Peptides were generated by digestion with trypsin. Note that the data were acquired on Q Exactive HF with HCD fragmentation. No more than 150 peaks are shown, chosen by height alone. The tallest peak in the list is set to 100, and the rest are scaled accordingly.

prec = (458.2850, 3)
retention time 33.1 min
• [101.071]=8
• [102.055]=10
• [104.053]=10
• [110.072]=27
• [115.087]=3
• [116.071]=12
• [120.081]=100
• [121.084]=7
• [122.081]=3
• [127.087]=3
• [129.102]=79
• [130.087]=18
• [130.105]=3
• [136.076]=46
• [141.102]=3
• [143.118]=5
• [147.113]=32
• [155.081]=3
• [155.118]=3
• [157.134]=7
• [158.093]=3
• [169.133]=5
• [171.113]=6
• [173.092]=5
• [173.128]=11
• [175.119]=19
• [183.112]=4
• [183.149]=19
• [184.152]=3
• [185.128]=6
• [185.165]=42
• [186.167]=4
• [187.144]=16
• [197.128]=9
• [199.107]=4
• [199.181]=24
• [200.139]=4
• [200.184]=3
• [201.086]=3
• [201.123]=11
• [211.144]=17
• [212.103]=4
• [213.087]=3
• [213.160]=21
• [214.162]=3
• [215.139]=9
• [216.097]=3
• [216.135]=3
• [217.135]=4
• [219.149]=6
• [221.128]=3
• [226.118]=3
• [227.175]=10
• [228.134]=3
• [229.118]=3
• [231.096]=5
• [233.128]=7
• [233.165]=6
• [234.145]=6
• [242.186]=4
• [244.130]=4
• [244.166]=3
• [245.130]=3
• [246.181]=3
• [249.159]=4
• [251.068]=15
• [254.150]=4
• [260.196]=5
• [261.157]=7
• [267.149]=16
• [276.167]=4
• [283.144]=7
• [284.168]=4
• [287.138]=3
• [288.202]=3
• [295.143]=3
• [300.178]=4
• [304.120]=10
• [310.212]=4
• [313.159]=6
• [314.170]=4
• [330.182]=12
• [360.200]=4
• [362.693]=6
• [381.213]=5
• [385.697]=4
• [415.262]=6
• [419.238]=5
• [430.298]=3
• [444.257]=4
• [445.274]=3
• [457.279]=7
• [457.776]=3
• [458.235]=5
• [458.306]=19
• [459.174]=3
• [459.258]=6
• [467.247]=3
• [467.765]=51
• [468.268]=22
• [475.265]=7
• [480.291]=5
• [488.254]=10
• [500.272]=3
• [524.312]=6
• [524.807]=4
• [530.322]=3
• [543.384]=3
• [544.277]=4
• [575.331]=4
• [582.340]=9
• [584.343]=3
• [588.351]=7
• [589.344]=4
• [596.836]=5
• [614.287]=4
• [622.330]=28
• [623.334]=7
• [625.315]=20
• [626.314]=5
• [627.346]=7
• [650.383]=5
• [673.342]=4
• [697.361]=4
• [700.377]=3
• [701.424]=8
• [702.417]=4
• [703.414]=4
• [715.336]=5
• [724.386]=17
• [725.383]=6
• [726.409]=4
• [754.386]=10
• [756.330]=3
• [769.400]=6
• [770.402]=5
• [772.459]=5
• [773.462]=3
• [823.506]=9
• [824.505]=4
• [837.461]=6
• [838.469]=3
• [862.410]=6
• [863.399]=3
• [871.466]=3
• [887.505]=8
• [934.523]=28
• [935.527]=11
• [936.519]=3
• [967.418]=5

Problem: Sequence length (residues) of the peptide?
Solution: 12 residues.

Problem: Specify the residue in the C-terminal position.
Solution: Arginine, written R.

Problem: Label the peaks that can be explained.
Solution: y1 +R at 175.119, y3 +GQ at 360.200, y4 +Q at 488.254, y5 +H at 625.315, y5++ at 313.159, y6 +V at 724.386, y6++ at 362.693, y7 +L at 837.461, y7++ at 419.238, y8 +P at 934.523, y8++ at 467.765, y9++ +L at 524.312, b2 +IV at 213.160, y1-NH3 at 158.093, a2 at 185.165, int(PLV) at 310.212, int(PLVHQ) at 575.331, Imm-Q at 101.071, Imm-H at 110.072, a2 iso1 at 186.167, b2 iso1 at 214.162, y8++ iso1 at 468.268, y5 iso1 at 626.314, y6 iso1 at 725.383, y7 iso1 at 838.469, y8 iso1 at 935.527

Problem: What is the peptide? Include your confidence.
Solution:
#1 IVILPLVHQGQR, 99%

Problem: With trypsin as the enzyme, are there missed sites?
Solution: No missed cleavages.